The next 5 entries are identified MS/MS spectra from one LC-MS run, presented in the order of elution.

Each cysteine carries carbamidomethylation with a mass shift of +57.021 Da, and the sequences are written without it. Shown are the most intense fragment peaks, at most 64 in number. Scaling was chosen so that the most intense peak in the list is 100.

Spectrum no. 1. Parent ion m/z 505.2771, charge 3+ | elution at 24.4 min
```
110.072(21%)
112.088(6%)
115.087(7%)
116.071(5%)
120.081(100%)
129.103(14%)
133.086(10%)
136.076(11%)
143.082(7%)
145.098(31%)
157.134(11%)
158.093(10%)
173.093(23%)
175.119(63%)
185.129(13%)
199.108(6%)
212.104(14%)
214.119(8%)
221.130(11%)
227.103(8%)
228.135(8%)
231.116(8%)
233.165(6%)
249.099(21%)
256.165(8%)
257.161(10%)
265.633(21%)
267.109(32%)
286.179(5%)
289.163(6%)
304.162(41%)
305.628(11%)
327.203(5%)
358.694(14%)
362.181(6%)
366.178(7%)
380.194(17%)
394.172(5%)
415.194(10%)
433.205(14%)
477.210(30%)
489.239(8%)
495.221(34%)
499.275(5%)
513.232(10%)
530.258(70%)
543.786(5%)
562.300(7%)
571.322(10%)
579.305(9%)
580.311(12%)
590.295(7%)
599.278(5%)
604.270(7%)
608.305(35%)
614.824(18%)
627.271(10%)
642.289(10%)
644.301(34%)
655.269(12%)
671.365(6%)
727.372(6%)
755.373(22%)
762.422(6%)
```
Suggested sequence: TAIAAALADAENRAR
Confidence: 0.90
Could also be: n/a
Molecular formula: C62H108N22O22 | Monoisotopic mass: 1512.8009 Da | Precursor mass error: +5.7 ppm | Stretches of unproven order: T1-A2, A6-D9, A10-A14
Peak identities:
```
110.072(21%) <unassigned>
112.088(6%) <R-NH3 immonium>
115.087(7%) <unassigned>
116.071(5%) <unassigned>
120.081(100%) <unassigned>
129.103(14%) <unassigned>
133.086(10%) <unassigned>
136.076(11%) <unassigned>
143.082(7%) <unassigned>
145.098(31%) <a2>
157.134(11%) <unassigned>
158.093(10%) <y1-NH3>
173.093(23%) <b2>
175.119(63%) <y1>
185.129(13%) <unassigned>
199.108(6%) <unassigned>
212.104(14%) <unassigned>
214.119(8%) <unassigned>
221.130(11%) <unassigned>
227.103(8%) <unassigned>
228.135(8%) <unassigned>
231.116(8%) <unassigned>
233.165(6%) <unassigned>
249.099(21%) <unassigned>
256.165(8%) <unassigned>
257.161(10%) <unassigned>
265.633(21%) <unassigned>
267.109(32%) <unassigned>
286.179(5%) <b3>
289.163(6%) <unassigned>
304.162(41%) <unassigned>
305.628(11%) <unassigned>
327.203(5%) <unassigned>
358.694(14%) <y6 2+>
362.181(6%) <unassigned>
366.178(7%) <unassigned>
380.194(17%) <unassigned>
394.172(5%) <unassigned>
415.194(10%) <unassigned>
433.205(14%) <unassigned>
477.210(30%) <unassigned>
489.239(8%) <unassigned>
495.221(34%) <unassigned>
499.275(5%) <precursor-H2O 3+>
513.232(10%) <unassigned>
530.258(70%) <unassigned>
543.786(5%) <y10 2+>
562.300(7%) <unassigned>
571.322(10%) <unassigned>
579.305(9%) <y11 2+>
580.311(12%) <unassigned>
590.295(7%) <unassigned>
599.278(5%) <unassigned>
604.270(7%) <unassigned>
608.305(35%) <unassigned>
614.824(18%) <y12 2+>
627.271(10%) <unassigned>
642.289(10%) <unassigned>
644.301(34%) <unassigned>
655.269(12%) <unassigned>
671.365(6%) <y13 2+>
727.372(6%) <unassigned>
755.373(22%) <unassigned>
762.422(6%) <unassigned>
```
Likely also present: EHIDIFINPEER, 3+, precursor 504.59. Ions: b2 = 267.109 | y2 = 304.162 | b3 = 380.194 | y3 = 433.205 | b4 = 495.221 | y4 = 530.258 | b5 = 608.305 | y5 = 644.301 | b6 = 755.373

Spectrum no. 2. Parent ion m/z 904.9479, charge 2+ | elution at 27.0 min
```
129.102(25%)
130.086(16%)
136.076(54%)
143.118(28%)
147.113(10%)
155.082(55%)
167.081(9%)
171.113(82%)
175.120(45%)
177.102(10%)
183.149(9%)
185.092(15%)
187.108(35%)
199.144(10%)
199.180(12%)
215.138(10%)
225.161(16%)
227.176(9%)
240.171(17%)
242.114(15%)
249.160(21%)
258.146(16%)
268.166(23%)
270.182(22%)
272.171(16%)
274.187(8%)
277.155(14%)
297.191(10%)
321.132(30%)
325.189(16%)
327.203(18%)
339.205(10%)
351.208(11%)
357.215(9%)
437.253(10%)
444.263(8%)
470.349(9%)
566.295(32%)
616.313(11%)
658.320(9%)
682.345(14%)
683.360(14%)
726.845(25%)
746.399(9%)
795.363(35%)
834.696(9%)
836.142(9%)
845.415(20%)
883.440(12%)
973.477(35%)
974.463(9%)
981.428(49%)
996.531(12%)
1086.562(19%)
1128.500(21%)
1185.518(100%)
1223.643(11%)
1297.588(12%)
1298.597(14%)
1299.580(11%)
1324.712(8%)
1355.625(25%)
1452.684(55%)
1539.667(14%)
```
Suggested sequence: VAVSPGIGFGEGGDEYVR
Confidence: 0.99
Could also be: n/a
Molecular formula: C80H121N21O27 | Monoisotopic mass: 1807.8741 Da | Precursor mass error: +4.0 ppm | Stretches of unproven order: V1-A2, G10-E11, G12-D14
Peak identities:
```
129.102(25%) <unassigned>
130.086(16%) <unassigned>
136.076(54%) <Y immonium>
143.118(28%) <a2>
147.113(10%) <unassigned>
155.082(55%) <internal PG>
167.081(9%) <internal SP-H2O>
171.113(82%) <b2>
175.120(45%) <y1>
177.102(10%) <unassigned>
183.149(9%) <unassigned>
185.092(15%) <internal SP>
187.108(35%) <internal VS>
199.144(10%) <unassigned>
199.180(12%) <unassigned>
215.138(10%) <unassigned>
225.161(16%) <unassigned>
227.176(9%) <unassigned>
240.171(17%) <unassigned>
242.114(15%) <internal SPG>
249.160(21%) <unassigned>
258.146(16%) <internal AVS>
268.166(23%) <internal PGI>
270.182(22%) <b3>
272.171(16%) <unassigned>
274.187(8%) <y2>
277.155(14%) <unassigned>
297.191(10%) <unassigned>
321.132(30%) <unassigned>
325.189(16%) <internal PGIG>
327.203(18%) <unassigned>
339.205(10%) <b4-H2O>
351.208(11%) <unassigned>
357.215(9%) <b4>
437.253(10%) <y3>
444.263(8%) <unassigned>
470.349(9%) <unassigned>
566.295(32%) <y4>
616.313(11%) <unassigned>
658.320(9%) <unassigned>
682.345(14%) <unassigned>
683.360(14%) <unassigned>
726.845(25%) <y14 2+>
746.399(9%) <unassigned>
795.363(35%) <y7>
834.696(9%) <unassigned>
836.142(9%) <unassigned>
845.415(20%) <unassigned>
883.440(12%) <unassigned>
973.477(35%) <unassigned>
974.463(9%) <unassigned>
981.428(49%) <y9>
996.531(12%) <unassigned>
1086.562(19%) <unassigned>
1128.500(21%) <y10>
1185.518(100%) <y11>
1223.643(11%) <unassigned>
1297.588(12%) <unassigned>
1298.597(14%) <y12>
1299.580(11%) <unassigned>
1324.712(8%) <unassigned>
1355.625(25%) <y13>
1452.684(55%) <y14>
1539.667(14%) <unassigned>
```

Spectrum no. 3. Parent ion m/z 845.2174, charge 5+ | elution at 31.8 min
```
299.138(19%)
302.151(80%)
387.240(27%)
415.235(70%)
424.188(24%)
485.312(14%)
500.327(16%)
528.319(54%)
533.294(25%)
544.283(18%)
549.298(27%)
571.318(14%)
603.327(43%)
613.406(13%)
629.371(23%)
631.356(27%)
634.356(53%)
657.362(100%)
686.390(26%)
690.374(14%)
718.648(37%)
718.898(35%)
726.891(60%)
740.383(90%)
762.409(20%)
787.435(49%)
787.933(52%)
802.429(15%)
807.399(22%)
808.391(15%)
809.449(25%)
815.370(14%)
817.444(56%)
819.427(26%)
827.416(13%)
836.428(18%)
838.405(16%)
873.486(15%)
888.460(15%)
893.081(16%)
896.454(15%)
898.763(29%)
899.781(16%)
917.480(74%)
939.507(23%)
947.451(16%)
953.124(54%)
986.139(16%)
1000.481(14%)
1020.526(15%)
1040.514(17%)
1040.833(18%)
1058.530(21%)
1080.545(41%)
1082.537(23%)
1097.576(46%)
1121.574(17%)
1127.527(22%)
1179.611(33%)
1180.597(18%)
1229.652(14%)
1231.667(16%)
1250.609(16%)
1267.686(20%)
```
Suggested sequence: SVPGFLIEPYYVYYSNRYGSNDNAGQGLGTAKHSNQVR
Confidence: 0.90
Could also be: n/a
Molecular formula: C188H277N53O59 | Monoisotopic mass: 4221.0304 Da | Precursor mass error: +4.8 ppm | Stretches of unproven order: S1-Y10, Y14-D22, G25-Q26, G27-L28, G29-T30, A31-K32, S34-R38
Peak identities:
```
299.138(19%) <unassigned>
302.151(80%) <internal PGF>
387.240(27%) <unassigned>
415.235(70%) <internal PGFL>
424.188(24%) <internal PYY>
485.312(14%) <unassigned>
500.327(16%) <unassigned>
528.319(54%) <internal PGFLI>
533.294(25%) <unassigned>
544.283(18%) <unassigned>
549.298(27%) <y10 2+>
571.318(14%) <unassigned>
603.327(43%) <y5>
613.406(13%) <unassigned>
629.371(23%) <unassigned>
631.356(27%) <unassigned>
634.356(53%) <y12 2+>
657.362(100%) <internal PGFLIE>
686.390(26%) <unassigned>
690.374(14%) <unassigned>
718.648(37%) <unassigned>
718.898(35%) <unassigned>
726.891(60%) <y14 2+>
740.383(90%) <y6>
762.409(20%) <y15 2+>
787.435(49%) <unassigned>
787.933(52%) <unassigned>
802.429(15%) <unassigned>
807.399(22%) <unassigned>
808.391(15%) <unassigned>
809.449(25%) <unassigned>
815.370(14%) <unassigned>
817.444(56%) <unassigned>
819.427(26%) <y16 2+>
827.416(13%) <unassigned>
836.428(18%) <unassigned>
838.405(16%) <unassigned>
873.486(15%) <unassigned>
888.460(15%) <unassigned>
893.081(16%) <unassigned>
896.454(15%) <unassigned>
898.763(29%) <y25 3+>
899.781(16%) <unassigned>
917.480(74%) <unassigned>
939.507(23%) <y8>
947.451(16%) <unassigned>
953.124(54%) <y26 3+>
986.139(16%) <y27 3+>
1000.481(14%) <unassigned>
1020.526(15%) <unassigned>
1040.514(17%) <y28 3+>
1040.833(18%) <unassigned>
1058.530(21%) <unassigned>
1080.545(41%) <y10-NH3>
1082.537(23%) <unassigned>
1097.576(46%) <y10>
1121.574(17%) <unassigned>
1127.527(22%) <unassigned>
1179.611(33%) <unassigned>
1180.597(18%) <unassigned>
1229.652(14%) <unassigned>
1231.667(16%) <unassigned>
1250.609(16%) <unassigned>
1267.686(20%) <y12>
```

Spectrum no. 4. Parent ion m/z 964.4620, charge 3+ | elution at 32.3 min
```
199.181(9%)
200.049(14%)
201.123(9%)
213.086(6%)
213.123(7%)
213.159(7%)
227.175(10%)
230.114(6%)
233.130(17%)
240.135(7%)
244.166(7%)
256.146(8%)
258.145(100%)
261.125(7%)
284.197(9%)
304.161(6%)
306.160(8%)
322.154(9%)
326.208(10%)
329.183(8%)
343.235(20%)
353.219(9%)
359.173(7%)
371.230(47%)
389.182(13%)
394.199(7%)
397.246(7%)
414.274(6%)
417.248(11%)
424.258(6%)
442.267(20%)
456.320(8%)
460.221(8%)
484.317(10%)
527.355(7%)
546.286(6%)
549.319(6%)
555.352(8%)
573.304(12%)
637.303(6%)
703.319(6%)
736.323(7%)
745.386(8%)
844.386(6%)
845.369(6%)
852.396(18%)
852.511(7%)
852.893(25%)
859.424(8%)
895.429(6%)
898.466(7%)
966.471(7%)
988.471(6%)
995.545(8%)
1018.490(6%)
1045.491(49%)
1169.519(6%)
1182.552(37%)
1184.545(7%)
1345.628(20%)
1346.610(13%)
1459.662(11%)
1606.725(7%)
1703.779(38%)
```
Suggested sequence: SGLLIAMGTDAGTPFNYHGENAQELER
Confidence: 0.99
Could also be: n/a
Molecular formula: C124H191N35O43S | Monoisotopic mass: 2890.3556 Da | Precursor mass error: +3.0 ppm | Stretches of unproven order: S1-L3, M7-T13, A22-Q23, E26-R27
Peak identities:
```
199.181(9%) <internal LL-CO>
200.049(14%) <unassigned>
201.123(9%) <unassigned>
213.086(6%) <unassigned>
213.123(7%) <unassigned>
213.159(7%) <unassigned>
227.175(10%) <internal LL>
230.114(6%) <internal AGT>
233.130(17%) <unassigned>
240.135(7%) <b3-H2O>
244.166(7%) <unassigned>
256.146(8%) <unassigned>
258.145(100%) <b3>
261.125(7%) <unassigned>
284.197(9%) <internal GLL>
304.161(6%) <y2>
306.160(8%) <unassigned>
322.154(9%) <unassigned>
326.208(10%) <unassigned>
329.183(8%) <unassigned>
343.235(20%) <a4>
353.219(9%) <b4-H2O>
359.173(7%) <internal PFN>
371.230(47%) <b4>
389.182(13%) <unassigned>
394.199(7%) <unassigned>
397.246(7%) <unassigned>
414.274(6%) <unassigned>
417.248(11%) <y3>
424.258(6%) <unassigned>
442.267(20%) <unassigned>
456.320(8%) <a5>
460.221(8%) <internal TPFN>
484.317(10%) <b5>
527.355(7%) <a6>
546.286(6%) <y4>
549.319(6%) <unassigned>
555.352(8%) <b6>
573.304(12%) <unassigned>
637.303(6%) <unassigned>
703.319(6%) <unassigned>
736.323(7%) <unassigned>
745.386(8%) <y6>
844.386(6%) <unassigned>
845.369(6%) <unassigned>
852.396(18%) <y14 2+>
852.511(7%) <unassigned>
852.893(25%) <y14 2+ isotope>
859.424(8%) <y7>
895.429(6%) <unassigned>
898.466(7%) <unassigned>
966.471(7%) <unassigned>
988.471(6%) <y8>
995.545(8%) <unassigned>
1018.490(6%) <unassigned>
1045.491(49%) <y9>
1169.519(6%) <unassigned>
1182.552(37%) <y10>
1184.545(7%) <unassigned>
1345.628(20%) <y11>
1346.610(13%) <unassigned>
1459.662(11%) <y12>
1606.725(7%) <y13>
1703.779(38%) <y14>
```

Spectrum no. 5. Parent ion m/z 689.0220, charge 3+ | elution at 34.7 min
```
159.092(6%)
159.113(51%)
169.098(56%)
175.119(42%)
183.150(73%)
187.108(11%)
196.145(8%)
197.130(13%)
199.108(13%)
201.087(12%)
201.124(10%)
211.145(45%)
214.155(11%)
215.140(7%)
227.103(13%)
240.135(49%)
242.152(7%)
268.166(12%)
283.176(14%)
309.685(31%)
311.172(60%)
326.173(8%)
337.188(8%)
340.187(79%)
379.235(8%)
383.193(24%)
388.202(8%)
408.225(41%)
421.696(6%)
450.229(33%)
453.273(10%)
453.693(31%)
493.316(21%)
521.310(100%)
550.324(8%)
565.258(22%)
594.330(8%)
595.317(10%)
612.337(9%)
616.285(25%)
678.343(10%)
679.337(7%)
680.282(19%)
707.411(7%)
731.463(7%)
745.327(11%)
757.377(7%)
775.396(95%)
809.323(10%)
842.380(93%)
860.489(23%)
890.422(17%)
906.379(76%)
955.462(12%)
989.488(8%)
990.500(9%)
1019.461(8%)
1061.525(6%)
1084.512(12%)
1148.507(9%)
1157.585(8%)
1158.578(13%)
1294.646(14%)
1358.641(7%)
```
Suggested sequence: SVPAAAPIPIELPEGM[Oxidation]WDR
Confidence: 0.99
Could also be: n/a
Molecular formula: C93H145N23O28S | Monoisotopic mass: 2064.0350 Da | Precursor mass error: +4.4 ppm | Stretches of unproven order: S1-V2, P3-P7, P9-I10, G15-D18
Peak identities:
```
159.092(6%) <W immonium>
159.113(51%) <a2>
169.098(56%) <b2-H2O>
175.119(42%) <y1>
183.150(73%) <unassigned>
187.108(11%) <b2>
196.145(8%) <unassigned>
197.130(13%) <unassigned>
199.108(13%) <unassigned>
201.087(12%) <unassigned>
201.124(10%) <unassigned>
211.145(45%) <unassigned>
214.155(11%) <unassigned>
215.140(7%) <unassigned>
227.103(13%) <unassigned>
240.135(49%) <internal PAA>
242.152(7%) <unassigned>
268.166(12%) <internal VPA>
283.176(14%) <unassigned>
309.685(31%) <unassigned>
311.172(60%) <internal PAAA>
326.173(8%) <unassigned>
337.188(8%) <b4-H2O>
340.187(79%) <internal PIE>
379.235(8%) <internal APIP>
383.193(24%) <unassigned>
388.202(8%) <unassigned>
408.225(41%) <b5-H2O>
421.696(6%) <y7-CH4SO 2+>
450.229(33%) <unassigned>
453.273(10%) <internal IPIE>
453.693(31%) <y7 2+>
493.316(21%) <unassigned>
521.310(100%) <internal PAAAPI>
550.324(8%) <internal PIPIE>
565.258(22%) <unassigned>
594.330(8%) <b7>
595.317(10%) <unassigned>
612.337(9%) <unassigned>
616.285(25%) <y5-CH4SO>
678.343(10%) <unassigned>
679.337(7%) <unassigned>
680.282(19%) <y5>
707.411(7%) <b8>
731.463(7%) <unassigned>
745.327(11%) <y6-CH4SO>
757.377(7%) <unassigned>
775.396(95%) <unassigned>
809.323(10%) <y6>
842.380(93%) <y7-CH4SO>
860.489(23%) <unassigned>
890.422(17%) <unassigned>
906.379(76%) <y7>
955.462(12%) <y8-CH4SO>
989.488(8%) <unassigned>
990.500(9%) <unassigned>
1019.461(8%) <y8>
1061.525(6%) <unassigned>
1084.512(12%) <y9-CH4SO>
1148.507(9%) <y9>
1157.585(8%) <unassigned>
1158.578(13%) <unassigned>
1294.646(14%) <y11-CH4SO>
1358.641(7%) <y11>
```

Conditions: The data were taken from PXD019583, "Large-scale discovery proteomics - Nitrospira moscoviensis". Sample from Nitrospira moscoviensis. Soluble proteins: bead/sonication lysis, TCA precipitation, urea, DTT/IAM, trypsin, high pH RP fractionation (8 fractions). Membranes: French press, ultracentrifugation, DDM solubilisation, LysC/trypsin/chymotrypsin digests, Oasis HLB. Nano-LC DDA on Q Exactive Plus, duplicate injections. The sample: strain: M-1; genome: NZ_CP011801.1; material: cells; medium: NOB mineral salts medium with nitrite; setting: membrane bioreactor, steady state; extract: membrane protein fraction (DDM solubilised). enzyme=trypsin.